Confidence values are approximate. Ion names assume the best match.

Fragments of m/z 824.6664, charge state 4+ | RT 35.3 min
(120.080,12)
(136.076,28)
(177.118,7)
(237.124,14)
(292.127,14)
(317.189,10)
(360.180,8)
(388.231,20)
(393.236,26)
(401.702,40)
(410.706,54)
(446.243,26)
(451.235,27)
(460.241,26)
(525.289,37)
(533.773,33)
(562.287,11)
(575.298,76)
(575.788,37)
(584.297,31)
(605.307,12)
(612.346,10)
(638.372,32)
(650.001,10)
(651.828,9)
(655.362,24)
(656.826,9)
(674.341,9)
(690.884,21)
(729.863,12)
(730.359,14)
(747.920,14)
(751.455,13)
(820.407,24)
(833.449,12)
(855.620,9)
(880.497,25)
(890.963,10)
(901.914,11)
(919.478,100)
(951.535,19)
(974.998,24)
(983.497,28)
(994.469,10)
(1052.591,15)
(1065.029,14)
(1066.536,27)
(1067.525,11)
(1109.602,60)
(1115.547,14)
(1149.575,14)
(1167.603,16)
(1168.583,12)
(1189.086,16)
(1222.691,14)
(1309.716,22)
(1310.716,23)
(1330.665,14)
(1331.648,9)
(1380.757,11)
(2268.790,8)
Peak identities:
y3: 317.189
y4: 388.231
y5: 525.289
y6: 638.372
y7: 751.455
y8: 880.497
y9: 951.535
y10: 1052.591
y11: 1109.602
y12: 1222.691
y13: 1309.716
y13 2+: 655.362
y14: 1380.757
y14 2+: 690.884
y17 2+: 833.449
y18 2+: 890.963
y20 2+: 983.497
y21 2+: 1065.029
y22 2+: 1115.547
y23 2+: 1189.086
b3: 393.236
b5: 605.307
b6 2+: 360.180
b7: 820.407
b7 2+: 410.706
b8: 919.478
b8 2+: 460.241
b9: 1066.536
b9 2+: 533.773
b10: 1167.603
b10 2+: 584.297
b11: 1330.665
b12 2+: 729.863
b16 2+: 901.914
y20-NH3 2+: 974.998
b2-NH3 2+: 120.080
b7-H2O 2+: 401.702
b8-H2O 2+: 451.235
b10-H2O: 1149.575
b10-H2O 2+: 575.298
b10-NH3 2+: 575.788
b11-H2O 2+: 656.826
YQ internal: 292.127
imm Y: 136.076
b12 2+ isotope: 730.359
y13 isotope: 1310.716
Interpretation: RVHPDNTVFTYQGDGDLASIGTAEIIHAAAR
Conf.: 99%
Precursor mass error: -0.5 ppm; Matched intensity: 87%; Cleavages seen: 24 of 30; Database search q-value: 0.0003; Source protein: 2-oxoglutarate oxidoreductase (CPZ25_019425, A0A4V1GMI4); Position in protein: 81-111; Species: Eubacterium maltosivorans; Neutral mass: 3294.636 Da

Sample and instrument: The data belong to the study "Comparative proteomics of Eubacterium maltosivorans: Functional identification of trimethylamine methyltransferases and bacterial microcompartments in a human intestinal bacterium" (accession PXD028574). Sample species: Eubacterium maltosivorans. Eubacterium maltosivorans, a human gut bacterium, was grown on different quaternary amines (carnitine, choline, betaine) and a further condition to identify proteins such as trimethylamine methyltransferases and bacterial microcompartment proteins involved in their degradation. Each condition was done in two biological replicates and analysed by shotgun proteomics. Conditions of this sample: material: cells; medium: basal medium with 2.5 g/L peptone and 2.5 g/L yeast extract; treatment: carnitine; dose: 20 mM; time: late exponential phase. The sample was digested using trypsin. MS2 spectra: HCD, acquired on Orbitrap Exploris 480.